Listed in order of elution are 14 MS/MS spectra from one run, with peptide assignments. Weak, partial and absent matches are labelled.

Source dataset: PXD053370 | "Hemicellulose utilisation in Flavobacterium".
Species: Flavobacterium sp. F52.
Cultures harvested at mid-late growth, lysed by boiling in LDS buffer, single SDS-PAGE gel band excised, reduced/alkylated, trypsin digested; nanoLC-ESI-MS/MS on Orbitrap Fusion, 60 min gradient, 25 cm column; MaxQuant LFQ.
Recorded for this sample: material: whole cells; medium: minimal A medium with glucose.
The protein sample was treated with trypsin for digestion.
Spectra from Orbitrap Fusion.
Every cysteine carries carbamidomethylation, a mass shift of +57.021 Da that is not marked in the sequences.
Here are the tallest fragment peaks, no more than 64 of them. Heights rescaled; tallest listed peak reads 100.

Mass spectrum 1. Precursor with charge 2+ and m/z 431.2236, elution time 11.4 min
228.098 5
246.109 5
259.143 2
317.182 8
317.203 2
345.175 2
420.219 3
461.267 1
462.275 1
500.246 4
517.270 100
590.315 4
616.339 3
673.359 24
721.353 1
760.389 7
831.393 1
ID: TSGVPGTSR 99%
What each peak is:
228.098  b3-H2O+
246.109  b3+
259.143  y5++
317.182  a4+
345.175  b4+
420.219  y4+
500.246  y5-NH3+
517.270  y5+
616.339  y6+
673.359  y7+
760.389  y8+

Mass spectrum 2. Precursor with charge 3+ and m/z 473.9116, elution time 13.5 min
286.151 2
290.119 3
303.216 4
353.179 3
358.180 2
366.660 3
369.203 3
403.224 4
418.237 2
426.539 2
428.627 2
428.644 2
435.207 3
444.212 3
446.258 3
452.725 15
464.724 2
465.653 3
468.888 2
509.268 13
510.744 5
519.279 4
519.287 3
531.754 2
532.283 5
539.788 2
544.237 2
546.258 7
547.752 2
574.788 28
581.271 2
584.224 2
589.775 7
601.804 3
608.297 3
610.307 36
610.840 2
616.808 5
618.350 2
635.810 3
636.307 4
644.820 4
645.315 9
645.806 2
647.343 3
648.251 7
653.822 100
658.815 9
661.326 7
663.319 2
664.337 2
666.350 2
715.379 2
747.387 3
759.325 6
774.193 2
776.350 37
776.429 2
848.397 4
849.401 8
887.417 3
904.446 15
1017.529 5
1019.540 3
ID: LMSAIKDAETGQR 85%
What each peak is:
286.151  y2-NH3+
452.725  y8++
509.268  y9++
644.820  y12-H2O++
645.315  y12-NH3++
653.822  y12++
661.326  y6+
759.325  y7-NH3+
776.350  y7+
887.417  y8-NH3+
904.446  y8+
1017.529  y9+

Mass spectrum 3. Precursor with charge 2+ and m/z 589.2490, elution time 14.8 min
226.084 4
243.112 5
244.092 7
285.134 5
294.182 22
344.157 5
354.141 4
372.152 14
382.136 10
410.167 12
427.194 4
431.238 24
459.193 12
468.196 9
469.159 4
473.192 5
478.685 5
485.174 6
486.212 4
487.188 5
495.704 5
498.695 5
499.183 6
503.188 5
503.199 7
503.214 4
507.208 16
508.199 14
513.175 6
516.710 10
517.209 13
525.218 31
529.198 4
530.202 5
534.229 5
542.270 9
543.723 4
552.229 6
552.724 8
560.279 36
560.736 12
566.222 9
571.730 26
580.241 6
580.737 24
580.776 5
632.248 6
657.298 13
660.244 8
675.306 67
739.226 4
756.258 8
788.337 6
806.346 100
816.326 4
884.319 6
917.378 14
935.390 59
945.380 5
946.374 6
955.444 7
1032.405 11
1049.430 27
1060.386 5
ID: GANEMDEHFK 99%
What each peak is:
226.084  b3-NH3+
243.112  b3+
244.092  int NE
285.134  int HF
294.182  y2+
344.157  a4+
354.141  b4-H2O+
372.152  b4+
382.136  int DEH
431.238  y3+
459.193  y7-H2O++
468.196  y7++
485.174  b5-H2O+
503.188  b5+
513.175  int MDEH
516.710  y8-NH3++
525.218  y8++
529.198  int DEHF
542.270  y4-H2O+
552.229  y9-NH3++
560.279  y4+
560.736  y9++
580.241  parent-H2O++
580.737  parent-NH3++
657.298  y5-H2O+
675.306  y5+
788.337  y6-H2O+
806.346  y6+
884.319  b8+
917.378  y7-H2O+
935.390  y7+
1032.405  y8-NH3+
1049.430  y8+

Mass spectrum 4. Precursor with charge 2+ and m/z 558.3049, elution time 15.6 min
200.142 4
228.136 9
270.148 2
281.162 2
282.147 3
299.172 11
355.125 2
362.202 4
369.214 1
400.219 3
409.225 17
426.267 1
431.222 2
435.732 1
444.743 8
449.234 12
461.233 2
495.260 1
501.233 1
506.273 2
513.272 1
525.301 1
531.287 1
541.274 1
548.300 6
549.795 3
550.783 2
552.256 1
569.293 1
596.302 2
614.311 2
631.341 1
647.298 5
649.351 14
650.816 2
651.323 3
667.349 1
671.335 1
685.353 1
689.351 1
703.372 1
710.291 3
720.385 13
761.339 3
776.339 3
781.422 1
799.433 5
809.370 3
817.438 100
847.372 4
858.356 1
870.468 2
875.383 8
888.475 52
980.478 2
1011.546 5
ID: NIAPASVTGTGK 90%
What each peak is:
200.142  a2+
228.136  b2+
281.162  b3-H2O+
282.147  b3-NH3+
299.172  b3+
362.202  y4+
400.219  y9-H2O++
409.225  y9++
435.732  y10-H2O++
444.743  y10++
549.795  parent-NH3++
631.341  y7-H2O+
649.351  y7+
703.372  y8-NH3+
720.385  y8+
799.433  y9-H2O+
817.438  y9+
870.468  y10-H2O+
888.475  y10+

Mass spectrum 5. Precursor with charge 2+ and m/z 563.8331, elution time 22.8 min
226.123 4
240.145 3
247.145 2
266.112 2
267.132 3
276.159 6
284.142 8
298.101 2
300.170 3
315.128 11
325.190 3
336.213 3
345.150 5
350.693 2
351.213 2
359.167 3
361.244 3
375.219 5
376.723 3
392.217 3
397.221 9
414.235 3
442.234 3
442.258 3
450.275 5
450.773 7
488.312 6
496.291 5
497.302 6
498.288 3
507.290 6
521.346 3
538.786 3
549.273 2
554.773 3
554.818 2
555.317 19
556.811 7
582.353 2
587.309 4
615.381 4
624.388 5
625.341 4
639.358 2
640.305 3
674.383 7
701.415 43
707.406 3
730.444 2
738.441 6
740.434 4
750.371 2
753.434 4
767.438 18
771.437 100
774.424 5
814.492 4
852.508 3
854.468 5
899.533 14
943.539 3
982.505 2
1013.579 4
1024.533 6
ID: INKPWLVEK 99%
What each peak is:
276.159  y2+
300.170  int WL
375.219  y3+
376.723  b6++
397.221  int PWL
450.275  y7++
488.312  y4+
496.291  int PWLV
498.288  y8-H2O++
507.290  y8++
554.818  parent-H2O++
555.317  parent-NH3++
639.358  b5+
674.383  y5+
753.434  y6-H2O+
771.437  y6+
899.533  y7+
1013.579  y8+

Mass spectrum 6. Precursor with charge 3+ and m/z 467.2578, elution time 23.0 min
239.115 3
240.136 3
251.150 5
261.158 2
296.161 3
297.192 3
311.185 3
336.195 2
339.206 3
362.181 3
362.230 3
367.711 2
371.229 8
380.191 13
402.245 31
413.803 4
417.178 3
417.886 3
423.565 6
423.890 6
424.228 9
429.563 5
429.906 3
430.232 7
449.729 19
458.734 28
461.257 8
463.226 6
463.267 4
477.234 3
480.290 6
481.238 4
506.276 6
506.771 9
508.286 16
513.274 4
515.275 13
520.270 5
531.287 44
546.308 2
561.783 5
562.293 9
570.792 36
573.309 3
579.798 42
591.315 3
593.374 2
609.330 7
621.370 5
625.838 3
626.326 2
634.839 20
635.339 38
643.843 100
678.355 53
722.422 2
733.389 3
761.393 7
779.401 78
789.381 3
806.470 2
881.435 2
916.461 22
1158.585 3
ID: IKELHTFEGLGR 99%
What each peak is:
239.115  int HT
251.150  int LH
362.181  int ELH-H2O
371.229  b3+
380.191  int ELH
402.245  y4+
429.563  y11+++
449.729  y8-H2O++
458.734  y8++
461.257  parent-H2O+++
481.238  int ELHT
506.276  y9-H2O++
508.286  int KELH
513.274  y5-H2O+
515.275  y9++
531.287  y5+
570.792  y10-H2O++
579.798  y10++
593.374  a5+
621.370  b5+
634.839  y11-H2O++
643.843  y11++
678.355  y6+
722.422  b6+
761.393  y7-H2O+
779.401  y7+
916.461  y8+
1158.585  y10+

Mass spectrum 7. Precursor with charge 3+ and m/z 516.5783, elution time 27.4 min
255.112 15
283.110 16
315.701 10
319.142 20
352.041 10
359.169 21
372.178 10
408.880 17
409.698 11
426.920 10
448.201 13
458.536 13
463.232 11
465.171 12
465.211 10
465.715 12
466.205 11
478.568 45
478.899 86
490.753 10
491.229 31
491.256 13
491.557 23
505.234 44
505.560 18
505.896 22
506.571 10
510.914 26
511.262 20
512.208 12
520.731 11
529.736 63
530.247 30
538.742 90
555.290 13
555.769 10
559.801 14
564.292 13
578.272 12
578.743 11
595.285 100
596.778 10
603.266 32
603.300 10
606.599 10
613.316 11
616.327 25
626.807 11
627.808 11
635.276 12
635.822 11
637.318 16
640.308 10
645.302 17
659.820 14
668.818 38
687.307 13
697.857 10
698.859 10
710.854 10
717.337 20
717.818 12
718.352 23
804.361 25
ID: NPFIEESKHFHY 99%
What each peak is:
319.142  y2+
359.169  b3+
372.178  int IEE
409.698  y6++
465.211  y7-H2O++
465.715  y7-NH3++
466.205  y3+
478.568  y11+++
529.736  y8-H2O++
538.742  y8++
595.285  y9++
603.266  y4+
659.820  y10-H2O++
668.818  y10++
717.337  y11++

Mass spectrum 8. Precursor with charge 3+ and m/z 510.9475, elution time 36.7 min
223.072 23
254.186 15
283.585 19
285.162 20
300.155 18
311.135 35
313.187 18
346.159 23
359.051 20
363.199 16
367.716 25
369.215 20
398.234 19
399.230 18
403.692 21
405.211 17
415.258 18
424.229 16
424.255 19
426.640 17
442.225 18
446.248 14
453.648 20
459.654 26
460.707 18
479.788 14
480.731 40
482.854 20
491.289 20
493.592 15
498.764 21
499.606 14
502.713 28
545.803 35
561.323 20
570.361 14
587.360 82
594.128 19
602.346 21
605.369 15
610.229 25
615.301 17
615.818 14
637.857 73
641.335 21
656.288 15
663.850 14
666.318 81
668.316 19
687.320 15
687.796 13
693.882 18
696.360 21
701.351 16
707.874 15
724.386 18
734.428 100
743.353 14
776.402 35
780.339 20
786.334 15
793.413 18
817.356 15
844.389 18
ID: QQALDQIFGNLKR 99%
What each peak is:
300.155  int ALD
311.135  b3-NH3+
313.187  int QAL
367.716  y6++
424.255  y7++
545.803  y9++
587.360  y5+
602.346  y10++
637.857  y11++
666.318  b6-H2O+
734.428  y6+

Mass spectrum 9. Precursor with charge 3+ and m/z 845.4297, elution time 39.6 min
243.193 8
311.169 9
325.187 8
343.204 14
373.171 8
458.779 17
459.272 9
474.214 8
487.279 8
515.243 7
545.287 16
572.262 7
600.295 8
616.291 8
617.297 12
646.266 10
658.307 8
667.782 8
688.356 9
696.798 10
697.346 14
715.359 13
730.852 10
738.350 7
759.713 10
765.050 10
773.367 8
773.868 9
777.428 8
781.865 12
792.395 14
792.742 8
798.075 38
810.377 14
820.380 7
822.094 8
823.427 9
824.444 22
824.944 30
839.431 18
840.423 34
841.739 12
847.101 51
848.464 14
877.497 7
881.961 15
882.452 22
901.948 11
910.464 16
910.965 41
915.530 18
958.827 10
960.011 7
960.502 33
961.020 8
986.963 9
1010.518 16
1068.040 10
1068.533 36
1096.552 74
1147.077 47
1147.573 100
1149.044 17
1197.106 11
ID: AAVTGDTVGDPFKDTSGPSMNILIK 90%
What each peak is:
325.187  b4-H2O+
343.204  b4+
373.171  int VTGD
515.243  b6+
616.291  b7+
697.346  b8-H2O+
715.359  b8+
738.350  b15++
765.050  y22+++
773.367  b16-NH3++
773.868  b16-NH3++ M+1
781.865  b16++
798.075  y23+++
810.377  b17++
824.444  y15++
824.944  y15++ M+1
839.431  parent-H2O+++
881.961  y16++
901.948  y17-NH3++
910.464  y17++
915.530  y8+
960.011  y18++
1010.518  y19++
1068.040  y20++
1096.552  y21++
1147.077  y22++
1147.573  y22++ M+1

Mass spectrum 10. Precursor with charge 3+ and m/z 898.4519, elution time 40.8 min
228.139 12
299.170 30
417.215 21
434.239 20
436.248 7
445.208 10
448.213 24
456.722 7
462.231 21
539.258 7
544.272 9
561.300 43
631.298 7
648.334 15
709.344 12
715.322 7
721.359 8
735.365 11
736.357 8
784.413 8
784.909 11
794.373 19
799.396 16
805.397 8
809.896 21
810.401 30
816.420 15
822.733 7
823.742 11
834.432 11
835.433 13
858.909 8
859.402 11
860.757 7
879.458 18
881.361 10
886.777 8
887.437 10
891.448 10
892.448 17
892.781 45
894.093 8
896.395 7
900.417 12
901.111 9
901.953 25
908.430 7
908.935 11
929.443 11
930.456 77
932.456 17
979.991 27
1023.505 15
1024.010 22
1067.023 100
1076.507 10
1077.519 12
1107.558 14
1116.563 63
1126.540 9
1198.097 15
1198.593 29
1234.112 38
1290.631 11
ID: INAYVSSVGPIHLDTPYQELDFSK 90%
What each peak is:
228.139  b2+
299.170  b3+
434.239  a4+
445.208  b4-NH3+
462.231  b4+
544.272  b5-NH3+
561.300  b5+
631.298  b6-NH3+
648.334  b6+
735.365  b7+
784.413  b15++
784.909  b15++ M+1
816.420  b8-H2O+
834.432  b8+
860.757  y23+++
891.448  b9+
892.448  parent-H2O+++
892.781  parent-NH3+++
901.953  y15++
930.456  y16++
979.991  y17++
1023.505  y18++
1024.010  y18++ M+1
1067.023  y19++
1107.558  y20-H2O++
1116.563  y20++
1126.540  y9+
1198.097  y21++
1198.593  y21++ M+1
1290.631  y23++

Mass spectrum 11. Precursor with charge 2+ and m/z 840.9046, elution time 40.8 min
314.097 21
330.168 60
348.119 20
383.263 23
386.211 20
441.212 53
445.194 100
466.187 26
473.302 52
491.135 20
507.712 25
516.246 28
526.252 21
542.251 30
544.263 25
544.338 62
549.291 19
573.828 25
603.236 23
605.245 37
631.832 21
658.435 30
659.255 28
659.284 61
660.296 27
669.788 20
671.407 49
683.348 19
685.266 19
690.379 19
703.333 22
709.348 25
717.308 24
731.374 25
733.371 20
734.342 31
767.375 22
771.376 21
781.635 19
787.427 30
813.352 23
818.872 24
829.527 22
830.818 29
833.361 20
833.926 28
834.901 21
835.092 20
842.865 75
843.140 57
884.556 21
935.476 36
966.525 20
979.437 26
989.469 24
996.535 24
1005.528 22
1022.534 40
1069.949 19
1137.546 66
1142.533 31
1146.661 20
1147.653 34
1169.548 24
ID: TLDDVDPELLEMYK 90%
What each peak is:
330.168  b3+
441.212  y3+
445.194  b4+
526.252  b5-H2O+
544.263  b5+
659.284  b6+
683.348  y5+
1022.534  y8+
1137.546  y9+

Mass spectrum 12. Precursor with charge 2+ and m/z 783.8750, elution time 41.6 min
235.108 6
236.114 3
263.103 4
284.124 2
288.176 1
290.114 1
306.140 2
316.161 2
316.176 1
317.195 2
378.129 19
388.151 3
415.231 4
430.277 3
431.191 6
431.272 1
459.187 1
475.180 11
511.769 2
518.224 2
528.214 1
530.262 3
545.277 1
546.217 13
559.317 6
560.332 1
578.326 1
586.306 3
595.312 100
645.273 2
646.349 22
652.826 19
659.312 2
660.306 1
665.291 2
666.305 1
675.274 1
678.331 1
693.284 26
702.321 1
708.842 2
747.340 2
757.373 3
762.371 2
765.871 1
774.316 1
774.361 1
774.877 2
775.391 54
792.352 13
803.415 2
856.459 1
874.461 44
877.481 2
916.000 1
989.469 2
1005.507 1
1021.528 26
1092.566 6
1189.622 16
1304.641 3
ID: DFDPAFVESELAAR 99%
What each peak is:
235.108  a2+
263.103  b2+
284.124  int DPA
317.195  y3+
378.129  b3+
415.231  int PAFV
430.277  y4+
431.191  int FDPA
475.180  b4+
518.224  a5+
528.214  b5-H2O+
546.217  b5+
559.317  y5+
586.306  y11-H2O++
595.312  y11++
646.349  y6+
652.826  y12++
665.291  a6+
675.274  b6-H2O+
693.284  b6+
757.373  y7-H2O+
774.877  parent-H2O++
775.391  y7+
792.352  b7+
856.459  y8-H2O+
874.461  y8+
1021.528  y9+
1092.566  y10+
1189.622  y11+
1304.641  y12+

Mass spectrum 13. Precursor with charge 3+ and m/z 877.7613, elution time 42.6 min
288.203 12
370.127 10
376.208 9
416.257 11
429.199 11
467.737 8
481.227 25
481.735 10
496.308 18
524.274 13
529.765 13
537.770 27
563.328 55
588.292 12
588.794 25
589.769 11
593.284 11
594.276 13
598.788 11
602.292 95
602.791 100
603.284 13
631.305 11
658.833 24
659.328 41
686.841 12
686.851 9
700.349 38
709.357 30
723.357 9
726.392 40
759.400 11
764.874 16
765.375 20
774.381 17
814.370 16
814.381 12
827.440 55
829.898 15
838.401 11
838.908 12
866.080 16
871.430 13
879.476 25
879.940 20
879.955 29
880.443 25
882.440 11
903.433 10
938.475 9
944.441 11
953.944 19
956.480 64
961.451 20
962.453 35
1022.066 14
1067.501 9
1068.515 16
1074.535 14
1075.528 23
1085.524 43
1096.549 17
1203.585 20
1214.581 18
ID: TQLHGYNFLELTEQETYFEIR 55% / TQLHGYNFLELTEEQTYFEIR 35%
The peaks leave doubt about the order of one residue pair.
What each peak is for the leading candidate:
288.203  y2+
481.227  b8++
537.770  b9++
593.284  b10-H2O++
598.788  y9-H2O++
602.292  b10++
602.791  b10++ M+1
658.833  b11++
700.349  b6+
709.357  b12++
764.874  b13-H2O++
765.375  b13-NH3++
814.381  b7+
961.451  b8+
1067.501  y8-H2O+
1068.515  y8-NH3+
1074.535  b9+
1085.524  y8+
1203.585  b10+
1214.581  y9+

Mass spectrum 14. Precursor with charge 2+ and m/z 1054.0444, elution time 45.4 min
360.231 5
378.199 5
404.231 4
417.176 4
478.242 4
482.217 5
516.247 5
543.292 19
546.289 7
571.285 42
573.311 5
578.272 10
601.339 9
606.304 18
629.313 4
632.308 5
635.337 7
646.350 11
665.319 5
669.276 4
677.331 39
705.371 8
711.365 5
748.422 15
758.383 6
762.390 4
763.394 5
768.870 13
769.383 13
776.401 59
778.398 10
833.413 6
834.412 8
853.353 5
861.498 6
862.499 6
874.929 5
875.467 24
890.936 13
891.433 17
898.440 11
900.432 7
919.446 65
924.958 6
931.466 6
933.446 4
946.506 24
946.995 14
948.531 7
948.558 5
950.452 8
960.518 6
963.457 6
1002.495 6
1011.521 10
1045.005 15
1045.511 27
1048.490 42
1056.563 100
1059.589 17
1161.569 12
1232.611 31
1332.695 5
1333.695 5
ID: LFVEGMVVAIEPMINMGTR 99%
What each peak is:
360.231  b3+
417.176  int VEGM
546.289  b5+
578.272  y5+
677.331  b6+
758.383  b7-H2O+
776.401  b7+
875.467  b8+
919.446  y8+
946.506  b9+
1048.490  y9+
1059.589  b10+
1161.569  y10+
1232.611  y11+